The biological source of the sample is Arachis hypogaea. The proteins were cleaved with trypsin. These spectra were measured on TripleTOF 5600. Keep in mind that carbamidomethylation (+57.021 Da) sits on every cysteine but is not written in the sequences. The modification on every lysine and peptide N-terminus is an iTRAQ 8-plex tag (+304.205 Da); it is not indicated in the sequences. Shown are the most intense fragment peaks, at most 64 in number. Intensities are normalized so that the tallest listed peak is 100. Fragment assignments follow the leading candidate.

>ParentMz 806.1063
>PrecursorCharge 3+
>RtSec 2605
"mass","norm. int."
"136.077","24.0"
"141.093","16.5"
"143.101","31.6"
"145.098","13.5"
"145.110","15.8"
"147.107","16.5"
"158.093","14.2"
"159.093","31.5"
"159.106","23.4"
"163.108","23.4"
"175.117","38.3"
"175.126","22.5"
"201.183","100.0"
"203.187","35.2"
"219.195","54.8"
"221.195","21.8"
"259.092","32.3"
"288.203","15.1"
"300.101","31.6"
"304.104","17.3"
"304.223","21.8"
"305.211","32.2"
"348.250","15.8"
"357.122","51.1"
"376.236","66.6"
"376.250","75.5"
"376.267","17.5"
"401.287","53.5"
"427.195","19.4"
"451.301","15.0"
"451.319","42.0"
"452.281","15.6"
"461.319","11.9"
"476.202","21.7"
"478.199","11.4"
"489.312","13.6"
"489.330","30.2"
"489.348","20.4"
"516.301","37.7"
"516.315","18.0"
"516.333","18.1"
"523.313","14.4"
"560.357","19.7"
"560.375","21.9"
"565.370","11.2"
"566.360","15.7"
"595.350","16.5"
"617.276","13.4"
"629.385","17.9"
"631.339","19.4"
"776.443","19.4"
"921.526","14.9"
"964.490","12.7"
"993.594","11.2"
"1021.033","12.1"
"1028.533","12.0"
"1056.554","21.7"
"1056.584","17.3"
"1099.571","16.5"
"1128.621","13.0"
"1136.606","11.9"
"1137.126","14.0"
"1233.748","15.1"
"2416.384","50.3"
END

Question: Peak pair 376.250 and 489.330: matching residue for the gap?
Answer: Measured gap 113.080 versus residue mass 113.084: a match to leucine or isoleucine (L/I).

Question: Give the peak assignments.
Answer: 175.117 = y1 +R | 288.203 = y2 +L | 401.287 = y3 +L | 516.315 = y4 +D | 631.339 = y5 +D | 1233.748 = y8 +GIK | 964.490 = y14++ | 1021.033 = y15++ +I | 376.250 = b1 +A | 489.330 = b2 +I | 560.375 = b3 +A | 158.093 = y1-NH3 | 523.313 = y6-H2O++ | 629.385 = b4-H2O | 1056.554 = b14-NH3++ | 348.250 = a1 | 776.443 = internal IKDD | 305.211 = whole tag

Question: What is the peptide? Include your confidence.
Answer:
#1 AIASFEEMGIKDDLLR (98%)